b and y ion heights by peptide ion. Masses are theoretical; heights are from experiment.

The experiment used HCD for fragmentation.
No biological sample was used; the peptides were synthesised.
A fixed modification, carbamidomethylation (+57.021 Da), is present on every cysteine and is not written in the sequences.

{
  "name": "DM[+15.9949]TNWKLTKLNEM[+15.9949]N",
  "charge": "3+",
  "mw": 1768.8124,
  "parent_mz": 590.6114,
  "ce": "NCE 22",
  "masses": [133.0608,263.0696,280.0962,364.1173,396.6709,409.1388,453.2129,523.1817,553.7974,567.7842,664.2396,681.3477,703.8585,745.8690,754.3823,764.3607,792.3345,819.3867,865.4084,978.4924],
  "heights": [100,35,15,6,8,8,9,5,11,6,14,11,13,55,99,8,8,84,9,8],
  "assignment": ["y1","b2","y2","b3","b6^2+","y3","b7^2+","y4","y9^2+","b9^2+","b5","b11^2+","y11^2+","b12^2+","y12^2+","y6","b6","b13^2+","y7","y8"]
}

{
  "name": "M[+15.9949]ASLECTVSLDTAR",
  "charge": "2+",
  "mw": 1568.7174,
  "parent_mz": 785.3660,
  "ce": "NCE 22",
  "masses": [175.1190,219.0798,246.1561,306.1118,347.2037,419.1959,462.2307,548.2385,575.3148,662.3468,676.3297,708.2691,761.4152,809.3168,862.4629,908.3852,995.4172,1022.4935,1108.5013,1151.5361,1223.5282,1264.6201,1351.6522,1422.6893],
  "heights": [8,63,7,22,16,18,43,44,24,100,12,14,26,10,39,26,7,93,6,74,7,32,35,2],
  "assignment": ["y1","b2","y2","b3","y3","b4","y4","b5","y5","y6","y12^2+","b6","y7","b7","y8","b8","b9","y9","b10","y10","b11","y11","y12","y13"]
}

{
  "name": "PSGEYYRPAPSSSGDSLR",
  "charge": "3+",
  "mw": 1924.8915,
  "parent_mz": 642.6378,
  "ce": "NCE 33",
  "masses": [175.1190,185.0921,242.1135,288.2030,371.1561,375.2350,427.1956,453.2198,490.2620,511.2405,537.2647,547.2834,603.2829,615.3153,634.3155,696.8469,721.3475,778.3786,808.3795,842.8999,853.3839,871.4106,905.4323,914.9266,1021.4738,1073.5222],
  "heights": [6,10,2,1,4,13,3,3,1,3,1,2,1,4,3,7,3,22,3,6,2,53,6,100,2,9],
  "assignment": ["y1","b2","b3","y2","b4","y3","b7^2+","y9^2+","y4","b9^2+","y11^2+","y5","b11^2+","y12^2+","y6","y13^2+","y7","y14^2+","y8","y15^2+","b7","y16^2+","y9","y17^2+","b9","y11"]
}

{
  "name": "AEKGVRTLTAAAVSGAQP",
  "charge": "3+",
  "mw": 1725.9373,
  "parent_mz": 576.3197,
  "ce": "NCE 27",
  "masses": [116.0706,201.0870,244.1292,315.1663,329.1819,372.1878,386.2034,514.2984,549.8170,585.3355,621.8437,634.8697,641.3729,671.3779,678.3857,699.8886,706.8964,742.4150,742.4206,806.4443,855.5047,956.5524,1027.5895,1098.6266,1169.6637,1268.7321,1355.7642,1483.8228],
  "heights": [100,2,5,4,1,1,2,3,17,84,3,55,1,2,24,1,59,42,42,45,2,2,3,5,9,5,1,2],
  "assignment": ["y1","b2","y2","y3","b3","y4","b4","b10^2+","b11^2+","b12^2+","y13^2+","b13^2+","b6","y14^2+","b14^2+","y15^2+","b15^2+","b16^2+","b7","b17^2+","b8","b9","b10","b11","b12","b13","b14","b16"]
}